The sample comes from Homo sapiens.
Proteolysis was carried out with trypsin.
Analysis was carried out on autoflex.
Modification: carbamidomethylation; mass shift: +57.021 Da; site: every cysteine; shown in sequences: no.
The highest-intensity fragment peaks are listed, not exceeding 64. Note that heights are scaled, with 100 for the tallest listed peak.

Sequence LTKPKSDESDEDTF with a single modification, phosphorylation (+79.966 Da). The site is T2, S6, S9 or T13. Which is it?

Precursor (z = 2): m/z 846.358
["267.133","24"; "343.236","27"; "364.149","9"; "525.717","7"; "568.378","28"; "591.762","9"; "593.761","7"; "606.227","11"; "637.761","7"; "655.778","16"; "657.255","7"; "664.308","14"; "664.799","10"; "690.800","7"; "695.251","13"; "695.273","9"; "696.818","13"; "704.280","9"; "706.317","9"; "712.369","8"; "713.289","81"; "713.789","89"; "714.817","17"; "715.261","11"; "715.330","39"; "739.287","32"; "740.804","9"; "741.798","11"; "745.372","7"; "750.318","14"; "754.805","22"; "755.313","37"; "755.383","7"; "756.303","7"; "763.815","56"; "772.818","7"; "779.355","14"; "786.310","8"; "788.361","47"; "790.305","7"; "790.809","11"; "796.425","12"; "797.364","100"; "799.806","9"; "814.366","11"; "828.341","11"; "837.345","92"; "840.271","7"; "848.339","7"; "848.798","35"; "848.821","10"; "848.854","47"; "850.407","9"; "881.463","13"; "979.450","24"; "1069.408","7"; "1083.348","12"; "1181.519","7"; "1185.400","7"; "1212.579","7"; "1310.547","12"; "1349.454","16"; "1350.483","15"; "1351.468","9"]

Take b7 at 850.407 and b8 at 979.450: this evidence fits S6 and not S9. With the modification on S6 there is a fit to b3 at 343.236, b5 at 568.378 and y12^2 at 739.287; with it on T2 there is not. The ions y2 at 267.133, b12^2 at 713.289 and b8 at 979.450 fit S6 and not T13. With the modification at S6, the peptide reads LTKPKS[+79.9663]DESDEDTF.

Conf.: 0.98
Peak identities: 267.133 -> y2; 343.236 -> b3; 364.149 -> y3-18; 568.378 -> b5; 655.778 -> b11^2; 664.308 -> b12-98^2; 695.251 -> y6-18; 704.280 -> b12-18^2; 713.289 -> b12^2; 713.789 -> b12^2 13C; 714.817 -> b13-98^2; 739.287 -> y12^2; 754.805 -> b13-18^2; 755.313 -> b13-17^2; 763.815 -> b13^2; 797.364 -> p-98^2; 837.345 -> p-18^2; 850.407 -> b7; 881.463 -> b8-98; 979.450 -> b8; 1181.519 -> b10; 1212.579 -> b11-98; 1310.547 -> b11; 1349.454 -> y11